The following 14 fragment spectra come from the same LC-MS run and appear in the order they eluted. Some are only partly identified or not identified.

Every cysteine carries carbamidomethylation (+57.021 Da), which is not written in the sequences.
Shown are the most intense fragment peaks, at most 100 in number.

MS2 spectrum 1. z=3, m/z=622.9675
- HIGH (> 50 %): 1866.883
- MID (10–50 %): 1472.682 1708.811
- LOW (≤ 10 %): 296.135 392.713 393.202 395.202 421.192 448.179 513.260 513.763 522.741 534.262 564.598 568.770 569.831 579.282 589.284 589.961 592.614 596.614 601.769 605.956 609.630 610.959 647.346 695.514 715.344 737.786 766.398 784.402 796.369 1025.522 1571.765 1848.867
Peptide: TGHVGFNEPGSHINSGTR - probable, 90%
Theoretical neutral mass: 1865.8769 Da
Protein: Glucosamine-6-phosphate deaminase (nagB, A0A1M5IBR7)
Observed mass: 1865.881 Da
Ions assigned:
- 1866.883: p
- 1472.682: y(14)
- 1708.811: y(16)
- 534.262: y(5)
- 1025.522: y(10)
- 1571.765: y(15)
- 296.135: b(3)
- 395.202: b(4)
- 647.346: y(6)
- 796.369: b(16)++
- 601.769: b(12)-H2O++
- 513.260: y(10)++
- 784.402: y(7)
- 568.770: y(11)-H2O++
- 448.179: GFNE internal
- 589.284: y(17)+++
- 766.398: y(7)-H2O

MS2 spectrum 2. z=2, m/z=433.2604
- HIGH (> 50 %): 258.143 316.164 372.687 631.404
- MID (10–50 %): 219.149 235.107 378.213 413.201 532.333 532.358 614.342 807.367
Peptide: SFVKEKK - possible, 60%
Observed mass: 864.506 Da
Ions assigned:
- 631.404: y(5)
- 316.164: b(3)-H2O
- 235.107: b(2)

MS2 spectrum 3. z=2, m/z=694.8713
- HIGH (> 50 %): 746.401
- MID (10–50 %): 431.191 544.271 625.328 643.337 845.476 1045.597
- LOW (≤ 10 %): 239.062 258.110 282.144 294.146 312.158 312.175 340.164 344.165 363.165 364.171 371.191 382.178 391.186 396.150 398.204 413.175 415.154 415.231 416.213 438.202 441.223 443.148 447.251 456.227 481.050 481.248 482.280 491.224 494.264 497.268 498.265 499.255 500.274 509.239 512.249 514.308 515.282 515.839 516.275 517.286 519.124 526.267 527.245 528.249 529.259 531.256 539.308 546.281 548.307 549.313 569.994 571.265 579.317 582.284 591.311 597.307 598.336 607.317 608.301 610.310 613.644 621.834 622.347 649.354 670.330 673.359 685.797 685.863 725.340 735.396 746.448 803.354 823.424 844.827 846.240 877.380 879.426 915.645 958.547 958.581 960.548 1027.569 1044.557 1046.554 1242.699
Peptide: GASQSIVPTTTGAAK - confident, 99%
Theoretical neutral mass: 1387.7307 Da
Observed mass: 1387.728 Da
Ions assigned:
- 746.401: y(8)
- 845.476: y(9)
- 1045.597: y(11)
- 643.337: b(7)
- 625.328: b(7)-H2O
- 544.271: b(6)
- 431.191: b(5)
- 526.267: b(6)-H2O
- 958.547: y(10)
- 685.863: p-H2O++
- 416.213: SQSI internal
- 529.259: PTTTGA internal
- 516.275: a(6)
- 621.834: y(13)-H2O++
- 649.354: y(7)
- 413.175: b(5)-H2O
- 527.245: b(6)-NH3
- 447.251: y(5)
- 548.307: y(6)
- 1027.569: y(11)-H2O
- 823.424: b(9)-H2O

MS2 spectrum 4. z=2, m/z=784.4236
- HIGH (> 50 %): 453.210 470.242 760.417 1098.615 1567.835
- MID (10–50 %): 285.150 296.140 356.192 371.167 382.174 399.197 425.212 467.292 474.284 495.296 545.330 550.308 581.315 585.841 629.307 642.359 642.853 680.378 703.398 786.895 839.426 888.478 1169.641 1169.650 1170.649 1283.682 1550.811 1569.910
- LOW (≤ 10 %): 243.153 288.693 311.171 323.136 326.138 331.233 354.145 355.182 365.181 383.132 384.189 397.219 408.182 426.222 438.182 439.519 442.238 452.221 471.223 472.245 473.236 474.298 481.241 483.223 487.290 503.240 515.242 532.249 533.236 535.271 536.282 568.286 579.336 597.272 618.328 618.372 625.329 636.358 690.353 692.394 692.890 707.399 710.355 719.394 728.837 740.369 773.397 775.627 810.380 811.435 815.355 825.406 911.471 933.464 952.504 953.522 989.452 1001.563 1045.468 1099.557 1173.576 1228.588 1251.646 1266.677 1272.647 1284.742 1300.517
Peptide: NAVNAPIQGSAADVIK - confident, 99%
Theoretical neutral mass: 1566.8366 Da
Protein: DNA polymerase I (polA, A0A1J7CBA3)
Observed mass: 1566.833 Da
Ions assigned:
- 1098.615: y(11)
- 1567.835: p
- 760.417: y(8)
- 453.210: b(5)-NH3
- 470.242: b(5)
- 399.197: b(4)
- 1170.649: y(12) 13C
- 1283.682: y(13)
- 1169.650: y(12)
- 382.174: b(4)-NH3
- 356.192: AVNA internal
- 888.478: y(9)
- 285.150: b(3)
- 545.330: y(5)
- 680.378: b(7)
- 703.398: y(7)
- 642.359: y(13)++
- 1266.677: y(13)-NH3
- 452.221: b(5)-H2O
- 474.298: y(4)
- 1001.563: y(10)
- 442.238: a(5)

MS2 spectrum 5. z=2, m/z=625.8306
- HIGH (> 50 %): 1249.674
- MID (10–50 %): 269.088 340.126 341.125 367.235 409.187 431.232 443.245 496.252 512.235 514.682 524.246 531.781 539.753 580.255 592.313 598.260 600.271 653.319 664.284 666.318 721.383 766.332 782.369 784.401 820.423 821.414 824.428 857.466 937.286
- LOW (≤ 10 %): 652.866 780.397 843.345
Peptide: IVAM[+15.9949]PSSNLFR - possible, 60%
Observed mass: 1249.647 Da
Ions assigned:
- 367.235: b(4)-CH4SO
- 431.232: b(4)
- 820.423: y(7)

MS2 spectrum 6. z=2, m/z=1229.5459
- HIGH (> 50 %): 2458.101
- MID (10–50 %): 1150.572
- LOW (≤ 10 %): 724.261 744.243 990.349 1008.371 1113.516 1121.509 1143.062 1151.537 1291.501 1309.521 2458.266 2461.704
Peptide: TDNDYNTSNPSVPTAEQISNYK - possible, 60%
Observed mass: 2457.077 Da
Ions assigned:
- 2458.101: p
- 1150.572: y(10)
- 1008.371: b(9)-NH3
- 1291.501: b(12)-NH3
- 1121.509: y(20)++

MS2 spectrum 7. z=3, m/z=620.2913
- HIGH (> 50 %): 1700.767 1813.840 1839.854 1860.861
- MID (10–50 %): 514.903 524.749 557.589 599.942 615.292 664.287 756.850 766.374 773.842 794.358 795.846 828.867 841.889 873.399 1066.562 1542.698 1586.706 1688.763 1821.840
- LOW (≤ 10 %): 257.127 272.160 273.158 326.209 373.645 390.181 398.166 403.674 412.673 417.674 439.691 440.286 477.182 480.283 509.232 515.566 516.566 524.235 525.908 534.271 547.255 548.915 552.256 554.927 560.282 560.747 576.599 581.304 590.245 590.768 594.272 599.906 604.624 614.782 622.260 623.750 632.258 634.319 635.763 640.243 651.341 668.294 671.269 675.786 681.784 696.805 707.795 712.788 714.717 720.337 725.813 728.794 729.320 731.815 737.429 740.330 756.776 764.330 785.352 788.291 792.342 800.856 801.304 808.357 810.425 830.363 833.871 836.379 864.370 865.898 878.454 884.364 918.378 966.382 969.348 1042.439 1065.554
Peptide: ASIDMPGQGEGASLASPDR - possible, 60%
Observed mass: 1857.852 Da
Ions assigned:
- 1700.767: y(17)
- 794.358: y(16)++
- 615.292: b(6)
- 841.889: y(17)-H2O++
- 272.160: b(3)
- 785.352: y(16)-H2O++

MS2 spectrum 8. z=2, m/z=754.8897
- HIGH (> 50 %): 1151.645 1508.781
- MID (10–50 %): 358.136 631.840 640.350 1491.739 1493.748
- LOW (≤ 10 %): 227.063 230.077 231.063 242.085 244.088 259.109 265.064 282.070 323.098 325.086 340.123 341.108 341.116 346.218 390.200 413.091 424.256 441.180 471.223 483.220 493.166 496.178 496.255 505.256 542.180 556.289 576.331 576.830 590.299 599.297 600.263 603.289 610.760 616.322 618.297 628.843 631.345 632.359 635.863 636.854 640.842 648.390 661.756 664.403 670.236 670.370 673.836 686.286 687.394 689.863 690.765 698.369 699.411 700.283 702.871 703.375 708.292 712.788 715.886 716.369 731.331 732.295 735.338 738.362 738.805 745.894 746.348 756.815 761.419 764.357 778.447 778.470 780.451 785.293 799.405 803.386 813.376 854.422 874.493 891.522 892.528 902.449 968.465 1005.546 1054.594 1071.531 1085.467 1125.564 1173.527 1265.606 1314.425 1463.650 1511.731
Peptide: NDQPYINEFLKK - confident, 99%
Theoretical neutral mass: 1507.7671 Da
Protein: TonB-linked outer membrane protein, SusC/RagA family (SAMN05444388_11091, A0A1M5SQC9)
Observed mass: 1507.765 Da
Ions assigned:
- 1508.781: p
- 1151.645: y(9)
- 631.840: y(10)-NH3++
- 358.136: b(3)
- 640.350: y(10)++
- 778.447: y(6)
- 576.830: y(9)++ 13C
- 631.345: y(10)-H2O++
- 1054.594: y(8)
- 576.331: y(9)++
- 341.108: b(3)-NH3
- 745.894: p-H2O++
- 340.123: b(3)-H2O
- 731.331: b(6)
- 390.200: EFL internal
- 761.419: y(6)-NH3
- 874.493: y(7)-NH3
- 891.522: y(7)
- 664.403: y(5)
- 764.357: PYINEF internal
- 230.077: b(2)

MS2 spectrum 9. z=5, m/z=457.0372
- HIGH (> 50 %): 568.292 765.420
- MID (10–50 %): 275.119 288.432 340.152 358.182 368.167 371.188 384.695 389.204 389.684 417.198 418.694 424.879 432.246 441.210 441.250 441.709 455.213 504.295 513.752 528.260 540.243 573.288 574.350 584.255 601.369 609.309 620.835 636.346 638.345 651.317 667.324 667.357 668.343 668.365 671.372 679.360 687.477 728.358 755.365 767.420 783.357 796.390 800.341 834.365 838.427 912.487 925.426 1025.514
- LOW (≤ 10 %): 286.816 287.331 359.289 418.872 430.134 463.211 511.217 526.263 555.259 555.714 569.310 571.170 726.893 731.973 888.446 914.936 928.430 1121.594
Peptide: AAHHHIEEVFTPFPVHGLDK - probable, 90%
Theoretical neutral mass: 2280.1440 Da
Observed mass: 2280.150 Da
Ions assigned:
- 765.420: y(7)
- 796.390: b(7)
- 417.198: b(4)
- 389.684: b(7)-H2O++
- 432.246: y(4)
- 424.879: b(11)+++
- 389.204: a(4)
- 912.487: y(8)
- 668.365: y(6)
- 925.426: b(8)
- 441.250: PFPV internal
- 504.295: PVHGL internal
- 463.211: b(8)++
- 569.310: y(5)

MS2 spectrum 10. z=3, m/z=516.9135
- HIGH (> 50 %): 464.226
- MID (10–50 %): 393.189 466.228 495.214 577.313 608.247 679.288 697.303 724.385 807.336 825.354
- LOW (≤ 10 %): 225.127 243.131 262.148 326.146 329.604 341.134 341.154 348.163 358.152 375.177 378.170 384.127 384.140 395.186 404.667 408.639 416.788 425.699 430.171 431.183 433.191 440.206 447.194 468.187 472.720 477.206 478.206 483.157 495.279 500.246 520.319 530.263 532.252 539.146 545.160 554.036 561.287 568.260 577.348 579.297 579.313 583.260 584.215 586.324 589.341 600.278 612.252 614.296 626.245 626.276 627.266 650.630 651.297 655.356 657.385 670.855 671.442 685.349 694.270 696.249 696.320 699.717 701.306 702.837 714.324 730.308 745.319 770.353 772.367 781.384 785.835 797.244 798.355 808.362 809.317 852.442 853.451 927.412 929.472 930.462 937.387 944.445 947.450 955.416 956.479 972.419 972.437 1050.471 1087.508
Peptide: ELDHMAQFLAMSR - confident, 99%
Theoretical neutral mass: 1547.7225 Da
Protein: Xylose isomerase (xylA, A0A1J7CRB4)
Observed mass: 1547.719 Da
Ions assigned:
- 464.226: y(4)
- 825.354: b(7)
- 724.385: y(6)
- 577.313: y(5)
- 393.189: y(3)
- 608.247: b(5)-H2O
- 495.214: b(4)
- 697.303: b(6)
- 807.336: b(7)-H2O
- 679.288: b(6)-H2O
- 972.419: b(8)
- 375.177: y(3)-H2O
- 404.667: b(7)-NH3++
- 262.148: y(2)
- 225.127: b(2)-H2O
- 955.416: b(8)-NH3
- 243.131: b(2)
- 358.152: b(3)
- 626.245: b(5)
- 478.206: b(8)-NH3++
- 852.442: y(7)
- 477.206: b(4)-H2O
- 447.194: y(4)-NH3

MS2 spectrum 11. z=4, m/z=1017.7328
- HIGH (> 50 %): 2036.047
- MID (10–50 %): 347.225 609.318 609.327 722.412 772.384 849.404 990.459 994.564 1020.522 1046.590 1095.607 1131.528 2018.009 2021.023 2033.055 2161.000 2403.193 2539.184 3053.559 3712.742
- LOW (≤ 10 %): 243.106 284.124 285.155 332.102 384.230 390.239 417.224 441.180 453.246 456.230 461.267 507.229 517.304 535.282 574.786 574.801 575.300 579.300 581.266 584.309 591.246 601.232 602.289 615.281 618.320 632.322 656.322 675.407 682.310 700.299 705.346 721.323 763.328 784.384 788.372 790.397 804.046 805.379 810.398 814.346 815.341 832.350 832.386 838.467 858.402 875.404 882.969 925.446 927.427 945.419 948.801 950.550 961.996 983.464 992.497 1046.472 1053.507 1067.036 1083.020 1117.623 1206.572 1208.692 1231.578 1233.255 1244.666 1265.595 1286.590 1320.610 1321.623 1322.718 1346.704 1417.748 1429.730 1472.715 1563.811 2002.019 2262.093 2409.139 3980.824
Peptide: GNALPAGGGIAANTTYTEFTGLNEVHSGIEFEGSSNITDR - probable, 90%
Theoretical neutral mass: 4066.9144 Da
Protein: TonB-dependent Receptor Plug Domain (SAMN05444388_10978, A0A1M5S0F2)
Observed mass: 4066.902 Da
Ions assigned:
- 3712.742: y(36)
- 2403.193: b(25)-NH3
- 849.404: y(8)
- 1131.528: y(21)++
- 2539.184: b(26)-H2O
- 2161.000: y(20)
- 2409.139: y(22)
- 453.246: b(5)
- 2262.093: y(21)
- 243.106: b(3)
- 705.346: y(6)
- 618.320: y(5)
- 1429.730: b(16)
- 832.386: y(8)-NH3

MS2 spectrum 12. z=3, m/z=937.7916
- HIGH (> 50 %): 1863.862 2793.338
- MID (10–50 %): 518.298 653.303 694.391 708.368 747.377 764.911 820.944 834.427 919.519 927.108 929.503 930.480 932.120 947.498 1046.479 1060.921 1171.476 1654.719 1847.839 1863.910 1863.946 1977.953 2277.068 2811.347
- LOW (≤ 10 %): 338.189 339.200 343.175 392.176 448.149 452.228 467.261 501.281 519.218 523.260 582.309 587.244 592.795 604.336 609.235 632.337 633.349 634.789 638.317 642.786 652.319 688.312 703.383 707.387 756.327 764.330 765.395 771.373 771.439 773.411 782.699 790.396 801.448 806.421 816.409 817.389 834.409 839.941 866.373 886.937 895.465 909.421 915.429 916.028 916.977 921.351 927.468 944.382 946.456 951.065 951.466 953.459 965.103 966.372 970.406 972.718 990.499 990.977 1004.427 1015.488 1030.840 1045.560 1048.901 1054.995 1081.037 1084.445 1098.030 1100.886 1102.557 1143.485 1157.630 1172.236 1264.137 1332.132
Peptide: FSIGINAMLPIQQNLSNGNM[+15.9949]EANYR - confident, 99%
Theoretical neutral mass: 2810.3480 Da
Protein: Transporter (SAMN05444388_102590, A0A1M5JLB0)
Observed mass: 2810.353 Da
Ions assigned:
- 1171.476: y(10)
- 2811.347: p
- 947.498: b(9)
- 1847.839: y(16)-NH3
- 929.503: b(9)-H2O
- 932.120: p-NH3+++
- 694.391: PIQQNL internal
- 930.480: b(9)-NH3
- 1977.953: y(17)
- 1654.719: y(14)
- 2277.068: y(20)-NH3
- 518.298: b(5)
- 1046.479: y(18)-NH3++
- 834.409: b(8)
- 339.200: PIQ internal
- 632.337: b(6)
- 452.228: y(3)
- 523.260: y(4)
- 1054.995: y(18)++
- 970.406: y(8)
- 806.421: a(8)
- 642.786: y(11)++
- 703.383: b(7)
- 467.261: PIQQ internal
- 448.149: GNM[+15.9949]E internal
- 817.389: b(8)-NH3
- 816.409: b(8)-H2O
- 1084.445: y(9)
- 1157.630: b(11)

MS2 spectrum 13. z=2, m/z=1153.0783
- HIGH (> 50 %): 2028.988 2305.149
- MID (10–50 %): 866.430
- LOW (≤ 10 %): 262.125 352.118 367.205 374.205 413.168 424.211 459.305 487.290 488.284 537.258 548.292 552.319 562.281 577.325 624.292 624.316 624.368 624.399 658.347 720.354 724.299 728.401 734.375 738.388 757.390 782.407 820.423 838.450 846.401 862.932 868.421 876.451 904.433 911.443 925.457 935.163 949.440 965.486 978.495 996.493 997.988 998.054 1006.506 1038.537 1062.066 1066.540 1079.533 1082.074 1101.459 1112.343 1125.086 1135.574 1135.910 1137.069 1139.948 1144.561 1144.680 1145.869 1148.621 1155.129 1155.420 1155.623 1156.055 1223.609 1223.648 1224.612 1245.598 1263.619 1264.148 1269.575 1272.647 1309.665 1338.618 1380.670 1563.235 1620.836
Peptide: YLPLYSTSASWAVSEENFLK - probable, 90%
Theoretical neutral mass: 2304.1314 Da
Protein: TonB-linked outer membrane protein, SusC/RagA family (SAMN05444388_102201, A0A1M5IPM4)
Observed mass: 2304.142 Da
Ions assigned:
- 2028.988: y(18)
- 866.430: y(7)
- 1144.561: p-NH3++
- 925.457: b(8)
- 1006.506: y(18)-NH3++
- 374.205: b(3)
- 562.281: PLYST internal
- 487.290: b(4)
- 965.486: y(8)
- 996.493: b(9)
- 820.423: b(7)-H2O
- 1309.665: y(11)
- 838.450: b(7)
- 1380.670: y(12)
- 978.495: b(9)-H2O

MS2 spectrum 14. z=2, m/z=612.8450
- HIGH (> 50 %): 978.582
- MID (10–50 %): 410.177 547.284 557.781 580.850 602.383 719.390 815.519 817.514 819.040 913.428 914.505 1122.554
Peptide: M[+15.9949]VYTILDLIK - possible, 60%
Observed mass: 1223.675 Da
Ions assigned:
- 978.582: y(8)
- 815.519: y(7)
- 580.850: p-CH4SO++
- 410.177: b(3)
- 719.390: b(6)-H2O

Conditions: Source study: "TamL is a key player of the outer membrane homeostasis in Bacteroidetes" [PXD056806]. The origin of the sample is Flavobacterium johnsoniae. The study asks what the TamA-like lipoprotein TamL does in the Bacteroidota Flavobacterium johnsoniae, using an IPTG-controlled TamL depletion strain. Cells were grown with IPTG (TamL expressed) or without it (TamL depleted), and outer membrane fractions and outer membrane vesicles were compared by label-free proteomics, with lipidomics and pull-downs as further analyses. Conditions of this sample: medium: CYE medium. The protease here was trypsin. The peptides were measured on timsTOF Pro.